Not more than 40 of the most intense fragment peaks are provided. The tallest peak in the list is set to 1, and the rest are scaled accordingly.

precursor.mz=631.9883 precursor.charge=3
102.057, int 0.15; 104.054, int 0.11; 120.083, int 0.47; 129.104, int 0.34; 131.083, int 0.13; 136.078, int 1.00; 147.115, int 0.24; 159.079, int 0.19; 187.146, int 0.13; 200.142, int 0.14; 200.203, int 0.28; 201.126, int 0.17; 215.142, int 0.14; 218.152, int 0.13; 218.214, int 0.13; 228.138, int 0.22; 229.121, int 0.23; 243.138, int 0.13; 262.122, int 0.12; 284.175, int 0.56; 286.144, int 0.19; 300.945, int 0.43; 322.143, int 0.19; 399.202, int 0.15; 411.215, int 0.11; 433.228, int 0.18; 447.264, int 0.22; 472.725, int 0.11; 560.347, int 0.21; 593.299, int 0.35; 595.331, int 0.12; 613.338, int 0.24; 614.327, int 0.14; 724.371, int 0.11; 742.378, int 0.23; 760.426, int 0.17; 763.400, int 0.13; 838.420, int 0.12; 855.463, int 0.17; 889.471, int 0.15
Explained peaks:
- 147.115: y1
- 284.175: y2
- 399.202: y3
- 613.338: y5
- 742.378: y6
- 855.463: y7
- 159.079: b2
- 322.143: b3
- 129.104: y1-18
- 595.331: y5-18
- 724.371: y6-18
- 131.083: a2
- 187.146: internal TL-28
- 200.142: internal NL-28
- 201.126: internal LN(+0.98)-28
- 215.142: internal TL
- 228.138: internal NL
- 229.121: internal LN(+0.98)
- 243.138: internal LE
- 262.122: internal FN
- 102.057: immonium E
- 120.083: immonium F
- 136.078: immonium Y
Best match: TGYFNLEDVLETLN(+0.98)HK
Confidence: 0.99
Molecular formula: C85H128N20O29 | Precursor mass error: +14.5 ppm | Explained intensity: 64% | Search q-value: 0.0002 | Protein: MazG nucleotide pyrophosphohydrolase domain-containing protein (RAK27_04195, A0AAW9JN55) | Residues: 302-317 | Taxon: Carnobacterium maltaromaticum | Order taken from the database: T1-G2, F4-V9, T12-L13

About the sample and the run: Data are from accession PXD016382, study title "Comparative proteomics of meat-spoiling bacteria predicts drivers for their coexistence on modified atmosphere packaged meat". Recorded for this sample: material: bacterial cells; medium: meat simulation medium; time: exponential growth phase. The protease here was trypsin. Instrument and fragmentation method: Q Exactive HF-X, HCD.